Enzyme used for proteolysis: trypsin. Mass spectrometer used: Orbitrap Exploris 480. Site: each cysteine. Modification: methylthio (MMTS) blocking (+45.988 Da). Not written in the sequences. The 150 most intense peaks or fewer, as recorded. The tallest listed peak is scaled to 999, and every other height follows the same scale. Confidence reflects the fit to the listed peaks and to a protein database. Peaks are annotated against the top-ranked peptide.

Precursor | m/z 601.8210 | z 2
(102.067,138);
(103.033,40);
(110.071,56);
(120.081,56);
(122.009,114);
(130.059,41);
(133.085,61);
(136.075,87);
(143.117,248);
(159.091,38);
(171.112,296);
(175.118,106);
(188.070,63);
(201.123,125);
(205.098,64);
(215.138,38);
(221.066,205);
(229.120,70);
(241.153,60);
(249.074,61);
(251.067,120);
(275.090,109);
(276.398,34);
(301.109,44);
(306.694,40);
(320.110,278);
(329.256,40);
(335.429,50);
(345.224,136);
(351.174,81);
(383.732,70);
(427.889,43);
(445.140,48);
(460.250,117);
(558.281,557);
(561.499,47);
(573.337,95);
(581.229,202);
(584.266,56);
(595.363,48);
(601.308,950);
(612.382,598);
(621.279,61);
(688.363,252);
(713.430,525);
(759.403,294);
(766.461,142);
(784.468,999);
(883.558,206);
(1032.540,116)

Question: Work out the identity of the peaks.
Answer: a2 143.117, b2 171.112, y1 175.118, internal CV 249.074, y5++ 306.694, b3 320.110, y7-H2O++ 383.732, y5 612.382, y6 713.430, y7-H2O 766.461, y7 784.468, y9 1032.540

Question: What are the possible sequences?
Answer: GLCVATPVQLR
Assignment confidence: 99%
Competing matches: n/a